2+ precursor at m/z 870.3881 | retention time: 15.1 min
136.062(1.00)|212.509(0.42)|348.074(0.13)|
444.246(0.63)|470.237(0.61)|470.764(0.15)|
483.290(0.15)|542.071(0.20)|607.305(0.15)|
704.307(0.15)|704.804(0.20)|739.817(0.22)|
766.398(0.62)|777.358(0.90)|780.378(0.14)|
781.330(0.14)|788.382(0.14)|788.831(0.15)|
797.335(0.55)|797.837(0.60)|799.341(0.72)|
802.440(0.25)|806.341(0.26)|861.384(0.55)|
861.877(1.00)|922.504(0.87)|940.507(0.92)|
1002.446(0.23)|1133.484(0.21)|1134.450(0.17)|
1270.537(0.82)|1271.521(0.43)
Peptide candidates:
* EREESIEEMHHADK [highly likely]
Modified residues: none | Elemental formula: C70H110N22O28S | Monoisotopic mass: 1738.7581 Da | Mass error: +2.1 ppm | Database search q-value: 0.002 | Protein: Bacterioferritin (bfr, F8WJU0) | Species: Brucella abortus | Measured neutral mass: 1738.762 Da
Peak assignments:
470.237 → y4
607.305 → y5
704.307 → b11^2
704.804 → b11^2+i
739.817 → b12^2
788.831 → b13-NH3^2
797.335 → b13^2
797.837 → b13^2+i
861.384 → precursor-H2O^2
861.877 → precursor-NH3^2
1002.446 → b8
1133.484 → b9
1270.537 → b10

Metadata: Sample source (organism): Brucella abortus. Recorded for this sample: strain: 104-M; material: cells. Digestion enzyme: trypsin. Note that the instrument was Q Exactive.